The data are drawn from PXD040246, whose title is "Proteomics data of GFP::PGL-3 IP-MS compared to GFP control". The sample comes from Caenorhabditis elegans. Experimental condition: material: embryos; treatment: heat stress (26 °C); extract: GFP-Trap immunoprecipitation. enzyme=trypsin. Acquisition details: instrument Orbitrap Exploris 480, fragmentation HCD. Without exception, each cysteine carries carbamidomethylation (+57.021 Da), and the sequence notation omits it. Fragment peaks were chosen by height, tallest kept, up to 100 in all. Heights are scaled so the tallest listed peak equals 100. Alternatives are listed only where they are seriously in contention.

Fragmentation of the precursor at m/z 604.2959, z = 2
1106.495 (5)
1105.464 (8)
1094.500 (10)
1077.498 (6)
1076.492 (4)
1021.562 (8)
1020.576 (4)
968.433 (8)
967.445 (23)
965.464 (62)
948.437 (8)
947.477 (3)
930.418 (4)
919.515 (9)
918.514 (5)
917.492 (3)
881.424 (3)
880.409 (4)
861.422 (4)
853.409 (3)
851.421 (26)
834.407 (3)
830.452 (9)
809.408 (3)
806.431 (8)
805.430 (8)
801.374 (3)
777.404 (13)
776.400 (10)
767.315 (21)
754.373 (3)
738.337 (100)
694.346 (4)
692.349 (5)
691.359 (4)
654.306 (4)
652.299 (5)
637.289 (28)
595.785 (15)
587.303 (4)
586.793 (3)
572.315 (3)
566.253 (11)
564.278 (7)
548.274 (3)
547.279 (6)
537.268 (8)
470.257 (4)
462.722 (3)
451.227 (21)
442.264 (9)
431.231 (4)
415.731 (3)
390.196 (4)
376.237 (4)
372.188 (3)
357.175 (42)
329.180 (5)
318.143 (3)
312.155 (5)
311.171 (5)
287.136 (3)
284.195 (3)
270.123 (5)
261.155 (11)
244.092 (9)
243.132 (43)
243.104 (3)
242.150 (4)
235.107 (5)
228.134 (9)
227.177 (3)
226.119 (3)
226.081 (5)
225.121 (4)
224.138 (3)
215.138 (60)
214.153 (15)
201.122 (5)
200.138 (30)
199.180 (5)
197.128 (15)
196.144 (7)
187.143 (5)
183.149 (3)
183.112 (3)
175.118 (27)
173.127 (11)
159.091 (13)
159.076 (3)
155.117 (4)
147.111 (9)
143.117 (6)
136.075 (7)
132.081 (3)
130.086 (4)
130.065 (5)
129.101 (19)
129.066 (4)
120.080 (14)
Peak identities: 120.08 = immonium F, 175.12 = y1, 200.14 = internal NI-CO, 215.14 = a2, 225.12 = b2-H2O, 226.08 = internal EN-H2O, 228.13 = internal NI, 243.13 = b2, 244.09 = internal EN, 287.14 = y2-NH3, 329.18 = a3, 357.18 = b3, 442.26 = a4, 451.23 = y3, 470.26 = b4, 566.25 = y4, 595.79 = precursor-NH3²⁺, 637.29 = y5, 738.34 = y6, 851.42 = y7, 948.44 = y8-NH3, 965.46 = y8, 1076.49 = y9-H2O, 1077.50 = y9-H2O+i, 1094.50 = y9
Candidates, best first: {"LENITADFER": "90%"}
Modified residues: none; Elemental formula: C52H82N14O19; Mass error: -9.0 ppm; Share of listed intensity explained: 55%; Bond coverage: 8 of 9; Protein match: TPR_MLP1_2 domain-containing protein (CELE_Y39G10AR.11, Q95XR6); Protein positions: 195-204; Taxon: Caenorhabditis elegans; Residues whose order the peaks leave open: F8-E9